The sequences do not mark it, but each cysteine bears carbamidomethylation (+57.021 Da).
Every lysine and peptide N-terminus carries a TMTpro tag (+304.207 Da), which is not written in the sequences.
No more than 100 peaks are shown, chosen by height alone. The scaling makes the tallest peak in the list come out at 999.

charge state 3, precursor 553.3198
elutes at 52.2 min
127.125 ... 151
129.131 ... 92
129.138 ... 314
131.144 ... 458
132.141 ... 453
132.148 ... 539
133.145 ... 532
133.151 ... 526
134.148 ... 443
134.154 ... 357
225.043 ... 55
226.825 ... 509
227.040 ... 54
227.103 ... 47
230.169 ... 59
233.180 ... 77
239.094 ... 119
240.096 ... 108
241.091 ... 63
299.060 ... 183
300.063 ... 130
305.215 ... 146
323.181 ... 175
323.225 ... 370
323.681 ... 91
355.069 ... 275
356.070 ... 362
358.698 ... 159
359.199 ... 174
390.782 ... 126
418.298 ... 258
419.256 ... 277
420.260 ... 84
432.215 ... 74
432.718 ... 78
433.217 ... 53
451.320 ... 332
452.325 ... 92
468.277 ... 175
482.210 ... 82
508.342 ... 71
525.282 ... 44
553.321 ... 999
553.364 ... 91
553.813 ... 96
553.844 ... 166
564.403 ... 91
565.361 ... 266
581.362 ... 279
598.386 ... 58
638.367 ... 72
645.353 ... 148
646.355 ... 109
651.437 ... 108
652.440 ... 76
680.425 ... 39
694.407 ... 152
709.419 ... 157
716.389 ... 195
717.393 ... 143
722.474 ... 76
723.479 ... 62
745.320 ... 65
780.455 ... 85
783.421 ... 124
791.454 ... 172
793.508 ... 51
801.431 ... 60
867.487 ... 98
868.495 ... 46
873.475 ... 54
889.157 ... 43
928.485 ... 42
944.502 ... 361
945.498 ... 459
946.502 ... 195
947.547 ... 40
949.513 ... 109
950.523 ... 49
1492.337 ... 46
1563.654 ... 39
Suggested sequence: LYQASPEGGK
Posterior probability: 99%
Mods: only the fixed ones | Precursor error: +2.6 ppm | Matched intensity: 50% | Organism: Bdellovibrio bacteriovorus
Interpreted peaks: reporter ion = 127.125 | reporter ion = 129.131 | reporter ion = 129.138 | reporter ion = 131.144 | reporter ion = 132.141 | reporter ion = 132.148 | reporter ion = 133.145 | reporter ion = 133.151 | reporter ion = 134.148 | reporter ion = 134.154 | cleaved tag = 305.215 | b(1) = 418.298 | y(1) = 451.320 | y(1) isotope = 452.325 | y(2) = 508.342 | parent+++ = 553.321 | y(3) = 565.361 | b(2) = 581.362 | y(4) = 694.407 | b(3) = 709.419 | b(4) = 780.455 | y(5) = 791.454 | b(5) = 867.487 | b(5) isotope = 868.495 | y(7) = 949.513 | y(7) isotope = 950.523
Probable co-eluting peptide: NPEAM[Oxidation]AASLK (3+), giving y(2) = 564.403 | b(3) = 645.353 | y(3) = 651.437 | b(4) = 716.389 | y(4) = 722.474 | y(5) = 793.508

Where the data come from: The sample originates from Bdellovibrio bacteriovorus HD100. Recorded for this sample: strain: HD100 and K-12 MG1655; material: cell pellet; genotype: wild type; medium: Ca/HEPES buffer. enzyme=trypsin. Run on Orbitrap Fusion Lumos.